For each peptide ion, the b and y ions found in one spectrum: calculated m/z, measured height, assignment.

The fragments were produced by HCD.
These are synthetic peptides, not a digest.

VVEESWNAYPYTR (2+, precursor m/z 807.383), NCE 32
mz:175.119 int:11 y1+
mz:199.144 int:39 b2+
mz:276.167 int:5 y2+
mz:328.187 int:14 b3+
mz:439.230 int:5 y3+
mz:457.229 int:5 b4+
mz:535.756 int:1 y8++
mz:536.283 int:100 y4+
mz:544.261 int:2 b5+
mz:699.346 int:37 y5+
mz:730.341 int:1 b6+
mz:770.383 int:29 y6+
mz:844.384 int:1 b7+
mz:884.426 int:46 y7+
mz:915.421 int:3 b8+
mz:1070.505 int:26 y8+
mz:1078.484 int:1 b9+
mz:1157.537 int:34 y9+
mz:1286.580 int:20 y10+
mz:1415.623 int:31 y11+
mz:1514.691 int:2 y12+

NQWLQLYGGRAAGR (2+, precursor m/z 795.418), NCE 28
mz:175.119 int:45 y1+
mz:243.109 int:100 b2+
mz:303.178 int:13 y3+
mz:374.215 int:36 y4+
mz:429.188 int:96 b3+
mz:524.786 int:9 y10++
mz:542.272 int:46 b4+
mz:581.328 int:13 y11++
mz:644.359 int:21 y7+
mz:670.331 int:18 b5+
mz:674.368 int:47 y12++
mz:738.397 int:28 y13++
mz:783.415 int:22 b6+
mz:807.422 int:30 y8+
mz:920.506 int:16 y9+
mz:946.478 int:10 b7+
mz:1048.565 int:29 y10+
mz:1161.649 int:18 y11+
mz:1216.622 int:23 b10+
mz:1347.728 int:12 y12+
mz:1358.696 int:12 b12+
mz:1415.718 int:34 b13+

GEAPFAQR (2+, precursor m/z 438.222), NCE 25
mz:175.119 int:3 y1+
mz:187.071 int:49 b2+
mz:258.108 int:12 b3+
mz:261.145 int:2 y4++
mz:303.178 int:3 y2+
mz:309.672 int:100 y5++
mz:345.190 int:22 y6++
mz:355.161 int:1 b4+
mz:374.215 int:12 y3+
mz:502.230 int:1 b5+
mz:521.283 int:19 y4+
mz:573.267 int:1 b6+
mz:618.336 int:72 y5+
mz:689.373 int:22 y6+
mz:701.325 int:1 b7+

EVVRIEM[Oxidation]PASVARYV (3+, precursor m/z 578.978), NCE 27
mz:118.086 int:2 y1+
mz:229.118 int:5 b2+
mz:281.150 int:1 y2+
mz:304.182 int:1 y5++
mz:347.698 int:1 y6++
mz:363.711 int:1 b6++
mz:431.743 int:22 y8++
mz:437.229 int:23 b7++
mz:484.288 int:1 b4+
mz:485.755 int:4 b8++
mz:505.260 int:3 y9++
mz:508.288 int:17 y4+
mz:521.273 int:5 b9++
mz:564.790 int:3 b10++
mz:569.782 int:1 y10++
mz:597.372 int:2 b5+
mz:607.356 int:16 y5+
mz:694.388 int:100 y6+
mz:704.374 int:5 y12++
mz:726.414 int:7 b6+
mz:727.893 int:1 b13++
mz:753.909 int:19 y13++
mz:765.425 int:8 y7+
mz:803.443 int:1 y14++
mz:862.478 int:25 y8+
mz:873.450 int:31 b7+
mz:1009.514 int:1 y9+
mz:1041.540 int:1 b9+
mz:1128.572 int:1 b10+

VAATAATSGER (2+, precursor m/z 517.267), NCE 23
mz:171.113 int:80 b2+
mz:175.119 int:6 y1+
mz:242.150 int:45 b3+
mz:343.198 int:36 b4+
mz:361.183 int:22 y3+
mz:396.696 int:9 y8++
mz:414.235 int:34 b5+
mz:432.215 int:38 y9++
mz:448.215 int:31 y4+
mz:467.733 int:7 y10++
mz:485.272 int:22 b6+
mz:549.263 int:61 y5+
mz:586.320 int:5 b7+
mz:620.300 int:90 y6+
mz:673.352 int:4 b8+
mz:691.337 int:77 y7+
mz:792.385 int:73 y8+
mz:863.422 int:100 y9+
mz:934.459 int:25 y10+

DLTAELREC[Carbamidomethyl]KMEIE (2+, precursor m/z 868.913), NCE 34
mz:148.060 int:92 y1+
mz:229.118 int:95 b2+
mz:261.145 int:48 y2+
mz:330.166 int:49 b3+
mz:401.203 int:16 b4+
mz:530.246 int:20 b5+
mz:674.323 int:54 b11++
mz:738.845 int:100 b12++
mz:754.858 int:17 y12++
mz:928.473 int:25 b8+
mz:1088.504 int:38 b9+
mz:1216.599 int:44 b10+

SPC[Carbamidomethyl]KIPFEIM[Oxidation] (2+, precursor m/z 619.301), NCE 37
mz:166.053 int:100 y1+
mz:185.092 int:10 b2+
mz:279.137 int:35 y2+
mz:342.181 int:2 b6++
mz:345.123 int:9 b3+
mz:408.180 int:1 y3+
mz:473.218 int:22 b4+
mz:480.236 int:3 b8++
mz:555.248 int:2 y4+
mz:586.302 int:38 b5+
mz:652.301 int:16 y5+
mz:683.354 int:2 b6+
mz:765.385 int:2 y6+
mz:830.423 int:4 b7+
mz:893.480 int:2 y7+
mz:959.466 int:14 b8+
mz:1053.511 int:1 y8+
mz:1072.550 int:2 b9+

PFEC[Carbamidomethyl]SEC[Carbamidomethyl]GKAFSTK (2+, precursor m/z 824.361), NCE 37
mz:147.113 int:27 y1+
mz:245.128 int:100 b2+
mz:248.160 int:31 y2+
mz:335.193 int:43 y3+
mz:374.171 int:45 b3+
mz:482.261 int:26 y4+
mz:534.202 int:23 b4+
mz:553.298 int:34 y5+
mz:637.779 int:7 y11++
mz:681.393 int:13 y6+
mz:738.414 int:27 y7+
mz:898.445 int:32 y8+
mz:910.307 int:7 b7+
mz:1027.488 int:12 y9+
mz:1114.520 int:25 y10+
mz:1274.550 int:27 y11+
mz:1403.593 int:16 y12+

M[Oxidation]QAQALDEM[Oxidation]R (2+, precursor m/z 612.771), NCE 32
mz:175.119 int:11 y1+
mz:276.101 int:100 b2+
mz:322.154 int:18 y2+
mz:340.158 int:1 y5++
mz:347.138 int:73 b3+
mz:439.705 int:1 y7++
mz:451.197 int:28 y3+
mz:475.197 int:15 b4+
mz:539.253 int:1 y9++
mz:546.234 int:10 b5+
mz:566.224 int:49 y4+
mz:659.318 int:5 b6+
mz:679.308 int:55 y5+
mz:750.345 int:82 y6+
mz:878.404 int:65 y7+
mz:949.441 int:91 y8+
mz:1077.499 int:7 y9+

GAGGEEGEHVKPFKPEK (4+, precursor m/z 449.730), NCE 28
mz:129.066 int:27 b2+
mz:147.113 int:5 y1+
mz:186.087 int:5 b3+
mz:373.208 int:15 y3+
mz:373.216 int:15 y6++
mz:432.575 int:3 y11+++
mz:475.589 int:5 y12+++
mz:518.603 int:7 y13+++
mz:537.611 int:22 y14+++
mz:555.327 int:5 y9++
mz:556.618 int:100 y15+++
mz:648.359 int:32 y11++
mz:648.372 int:32 y5+
mz:712.880 int:34 y12++
mz:745.424 int:12 y6+
mz:777.402 int:13 y13++

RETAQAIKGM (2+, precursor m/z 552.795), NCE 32
mz:150.058 int:4 y1+
mz:207.080 int:4 y2+
mz:293.651 int:6 b5++
mz:329.169 int:5 b6++
mz:335.175 int:38 y3+
mz:448.259 int:2 y4+
mz:458.236 int:5 b4+
mz:478.270 int:21 b9++
mz:586.294 int:21 b5+
mz:657.331 int:65 b6+
mz:770.416 int:100 b7+
mz:898.510 int:8 b8+